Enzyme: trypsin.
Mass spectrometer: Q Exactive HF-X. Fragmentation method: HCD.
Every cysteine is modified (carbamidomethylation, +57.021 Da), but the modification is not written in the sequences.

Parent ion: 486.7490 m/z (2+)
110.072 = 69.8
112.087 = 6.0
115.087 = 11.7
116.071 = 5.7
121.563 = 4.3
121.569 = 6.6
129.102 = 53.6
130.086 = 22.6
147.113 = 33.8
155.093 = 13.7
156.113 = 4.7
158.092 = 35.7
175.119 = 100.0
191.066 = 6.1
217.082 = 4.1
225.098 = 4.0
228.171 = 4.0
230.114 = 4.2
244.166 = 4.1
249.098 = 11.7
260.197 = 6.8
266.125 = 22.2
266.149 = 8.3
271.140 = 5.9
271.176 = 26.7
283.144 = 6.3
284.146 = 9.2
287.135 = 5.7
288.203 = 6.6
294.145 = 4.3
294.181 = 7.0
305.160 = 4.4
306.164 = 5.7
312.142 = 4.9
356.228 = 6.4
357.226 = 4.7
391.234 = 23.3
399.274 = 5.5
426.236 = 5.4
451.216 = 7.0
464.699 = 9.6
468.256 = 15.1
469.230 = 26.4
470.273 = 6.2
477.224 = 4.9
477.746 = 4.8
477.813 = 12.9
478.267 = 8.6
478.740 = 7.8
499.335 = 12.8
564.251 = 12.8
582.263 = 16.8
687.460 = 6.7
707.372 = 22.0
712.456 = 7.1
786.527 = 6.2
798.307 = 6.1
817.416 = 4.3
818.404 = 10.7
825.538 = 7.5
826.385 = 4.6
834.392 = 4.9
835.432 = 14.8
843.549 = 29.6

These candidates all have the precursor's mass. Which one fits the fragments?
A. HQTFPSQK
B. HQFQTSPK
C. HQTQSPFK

Best fit: C
The b and y ions that match come to 5 for A, 6 for B and 9 for C.

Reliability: 99%
Matched peaks:
147.11	y1
294.18	y2
391.23	y3
478.27	y4
707.37	y6
835.43	y7
266.13	b2
582.26	b5
826.39	b7
129.10	y1-H2O
130.09	y1-NH3
817.42	y7-H2O
818.40	y7-NH3
249.10	b2-NH3
477.22	b4-H2O
564.25	b5-H2O
477.75	precursor-H2O²⁺
110.07	immonium H